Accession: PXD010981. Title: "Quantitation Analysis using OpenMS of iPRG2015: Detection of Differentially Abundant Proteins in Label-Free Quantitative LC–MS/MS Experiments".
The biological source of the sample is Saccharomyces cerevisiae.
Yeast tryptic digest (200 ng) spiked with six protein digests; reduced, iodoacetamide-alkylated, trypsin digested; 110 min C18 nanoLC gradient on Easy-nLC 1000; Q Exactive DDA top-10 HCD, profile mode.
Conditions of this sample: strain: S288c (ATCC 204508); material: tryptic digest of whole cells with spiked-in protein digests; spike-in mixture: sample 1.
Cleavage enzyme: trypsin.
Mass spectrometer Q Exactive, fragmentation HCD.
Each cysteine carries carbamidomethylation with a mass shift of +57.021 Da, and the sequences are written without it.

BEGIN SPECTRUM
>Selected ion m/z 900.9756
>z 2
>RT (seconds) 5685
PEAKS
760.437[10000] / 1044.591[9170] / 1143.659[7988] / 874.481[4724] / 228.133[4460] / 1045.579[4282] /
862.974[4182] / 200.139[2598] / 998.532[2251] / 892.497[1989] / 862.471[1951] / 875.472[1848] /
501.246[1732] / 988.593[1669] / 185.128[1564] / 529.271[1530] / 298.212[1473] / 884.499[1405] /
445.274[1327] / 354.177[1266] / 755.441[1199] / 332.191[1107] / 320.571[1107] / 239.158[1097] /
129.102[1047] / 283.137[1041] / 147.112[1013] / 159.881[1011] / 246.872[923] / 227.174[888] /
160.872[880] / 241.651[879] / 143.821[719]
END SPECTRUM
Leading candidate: NLEDSVVGLNPQQFIK
Assignment confidence: 90%
Other candidates: none close
Modifications: none | Calculated monoisotopic mass: 1799.9418 Da | Precursor error: -2.8 ppm | Share of listed intensity explained: 55% | Source protein: Proteasome activator BLM10 (BLM10, P43583) | Position in protein: 1858-1873
Matched peaks: 147.112 -> y1, 760.437 -> y6, 874.481 -> y7, 1044.591 -> y9, 1143.659 -> y10, 228.133 -> b2, 129.102 -> y1-H2O, 200.139 -> a2, 354.177 -> int(PQQ), 501.246 -> int(PQQF)